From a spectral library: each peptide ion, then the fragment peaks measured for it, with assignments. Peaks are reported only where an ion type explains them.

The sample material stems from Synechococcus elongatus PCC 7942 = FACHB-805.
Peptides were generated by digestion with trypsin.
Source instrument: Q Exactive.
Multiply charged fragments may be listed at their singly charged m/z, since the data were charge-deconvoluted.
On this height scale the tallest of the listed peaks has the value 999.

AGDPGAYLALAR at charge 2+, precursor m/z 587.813
- pk 127.087 127 [int. PG-28]
- pk 129.066 255 [b(2)]
- pk 136.076 139 [immonium Y]
- pk 155.082 524 [int. PG]
- pk 158.092 35 [y(1)-17]
- pk 173.056 17 [int. GD]
- pk 175.119 204 [y(1)]
- pk 185.092 102 [int. DP-28]
- pk 185.129 36 [int. LA]
- pk 213.087 71 [int. DP]
- pk 226.118 543 [int. PGA]
- pk 229.129 50 [y(2)-17]
- pk 235.107 13 [int. AY]
- pk 244.093 248 [b(3)]
- pk 246.156 130 [y(2)]
- pk 249.160 100 [int. YL-28]
- pk 270.108 131 [int. GDP]
- pk 277.154 51 [int. YL]
- pk 292.130 22 [int. GAY]
- pk 313.152 42 [a(4)]
- pk 341.146 96 [b(4)]
- pk 342.215 31 [y(3)-17]
- pk 348.191 54 [int. AYL]
- pk 359.241 147 [y(3)]
- pk 389.181 149 [int. PGAY]
- pk 398.167 37 [b(5)]
- pk 413.246 17 [y(4)-17]
- pk 430.277 505 [y(4)]
- pk 469.203 97 [b(6)]
- pk 502.265 58 [int. PGAYL]
- pk 543.362 588 [y(5)]
- pk 573.300 25 [int. PGAYLA]
- pk 689.399 36 [y(6)-17]
- pk 706.426 829 [y(6)]
- pk 777.461 435 [y(7)]
- pk 834.483 999 [y(8)]
- pk 931.536 550 [y(9)]
Probability: 99%

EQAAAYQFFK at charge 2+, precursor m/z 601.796
- pk 115.086 103 [int. AA-28]
- pk 120.081 291 [immonium F]
- pk 129.102 239 [y(1)-18]
- pk 130.086 141 [y(1)-17]
- pk 136.076 999 [immonium Y]
- pk 143.082 116 [int. AA]
- pk 147.113 283 [y(1)]
- pk 235.109 39 [int. AY]
- pk 240.098 888 [b(2)-18]
- pk 241.081 52 [b(2)-17]
- pk 258.109 212 [b(2)]
- pk 292.129 259 [int. YQ]
- pk 294.180 160 [y(2)]
- pk 311.135 591 [b(3)-18]
- pk 382.172 140 [b(4)-18]
- pk 441.249 183 [y(3)]
- pk 732.367 127 [y(5)]
- pk 803.405 235 [y(6)]
- pk 874.441 145 [y(7)]
- pk 875.444 149 [y(7) iso1]
- pk 945.477 250 [y(8)]
Probability: 99%

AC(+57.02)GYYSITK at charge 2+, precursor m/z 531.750
- pk 129.102 385 [y(1)-18]
- pk 130.086 200 [y(1)-17]
- pk 133.043 217 [immonium C(cam)]
- pk 136.076 989 [immonium Y]
- pk 147.113 417 [y(1)]
- pk 204.081 653 [a(2)]
- pk 218.059 174 [int. C(+57.02)G]
- pk 230.150 219 [y(2)-18]
- pk 232.075 611 [b(2)]
- pk 248.160 787 [y(2)]
- pk 361.241 221 [y(3)]
- pk 384.156 164 [int. GYY]
- pk 448.275 347 [y(4)]
- pk 471.183 172 [int. GYYS]
- pk 611.338 454 [y(5)]
- pk 831.429 999 [y(7)]
Probability: 99%

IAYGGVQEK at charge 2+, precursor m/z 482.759
- pk 129.102 45 [y(1)-18]
- pk 130.086 13 [y(1)-17]
- pk 136.076 999 [immonium Y]
- pk 147.113 19 [y(1)]
- pk 157.133 238 [a(2)]
- pk 185.128 148 [b(2)]
- pk 214.118 23 [int. GGV]
- pk 221.092 23 [int. YG]
- pk 228.133 13 [int. VQ]
- pk 240.099 19 [int. QE-18]
- pk 258.108 31 [int. QE]
- pk 258.144 28 [y(2)-18]
- pk 276.155 31 [y(2)]
- pk 278.114 40 [int. YGG]
- pk 285.155 17 [int. GVQ]
- pk 342.175 27 [int. GGVQ]
- pk 377.181 25 [int. YGGV]
- pk 386.203 59 [y(3)-18]
- pk 387.187 96 [y(3)-17]
- pk 404.213 63 [y(3)]
- pk 503.281 18 [y(4)]
- pk 560.303 64 [y(5)]
- pk 617.324 233 [y(6)]
- pk 780.387 246 [y(7)]
- pk 851.424 142 [y(8)]
Probability: 99%